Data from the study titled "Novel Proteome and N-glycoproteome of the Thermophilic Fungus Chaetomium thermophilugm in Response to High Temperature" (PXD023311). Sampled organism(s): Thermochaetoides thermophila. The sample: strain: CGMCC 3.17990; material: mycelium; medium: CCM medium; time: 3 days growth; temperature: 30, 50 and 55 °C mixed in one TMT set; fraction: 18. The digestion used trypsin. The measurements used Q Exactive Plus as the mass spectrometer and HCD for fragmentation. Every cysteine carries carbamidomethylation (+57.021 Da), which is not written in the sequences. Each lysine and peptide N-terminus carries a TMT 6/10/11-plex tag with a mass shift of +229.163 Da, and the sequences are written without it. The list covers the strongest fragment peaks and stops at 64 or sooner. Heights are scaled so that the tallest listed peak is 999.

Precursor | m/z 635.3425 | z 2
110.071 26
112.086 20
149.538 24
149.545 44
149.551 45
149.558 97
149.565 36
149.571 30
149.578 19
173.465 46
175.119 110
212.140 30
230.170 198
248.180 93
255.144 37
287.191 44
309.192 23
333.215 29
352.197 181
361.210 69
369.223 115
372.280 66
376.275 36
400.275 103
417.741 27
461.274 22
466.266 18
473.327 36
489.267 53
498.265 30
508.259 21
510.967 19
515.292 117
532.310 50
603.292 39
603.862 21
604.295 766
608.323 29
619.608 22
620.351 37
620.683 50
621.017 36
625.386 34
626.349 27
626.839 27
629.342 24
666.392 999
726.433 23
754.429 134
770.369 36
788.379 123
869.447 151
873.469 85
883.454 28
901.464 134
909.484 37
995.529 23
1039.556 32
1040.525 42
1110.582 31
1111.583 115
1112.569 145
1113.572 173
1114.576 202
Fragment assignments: 175.119 y1 +R, 369.223 y3 +PP, 666.392 y6 +PSI, 909.484 y8 +QD, 361.210 b1 +M, 489.267 b2 +Q, 604.295 b3 +D, 788.379 b5 +PS, 901.464 b6 +I, 255.144 y2-NH3, 352.197 y3-NH3, 770.369 b5-H2O, 883.454 b6-H2O, 333.215 a1, 461.274 a2, 873.469 a6, 112.086 Imm-R-NH3, 230.170 whole tag
Best candidate: MQDPSIPPR
P(correct): 99%
Next best: n/a
Modifications: only the fixed ones
Formula: C52[13C]4H93N14[15N]O16S
Theoretical neutral mass: 1268.6750 Da
Mass error: -3.6 ppm
Matched intensity: 55%
Cleavages seen: 6 of 8
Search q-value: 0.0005
From protein: 2-oxoisovalerate dehydrogenase subunit alpha (CTHT_0043530, G0S8V2)
Stretches of unproven order: P4-S5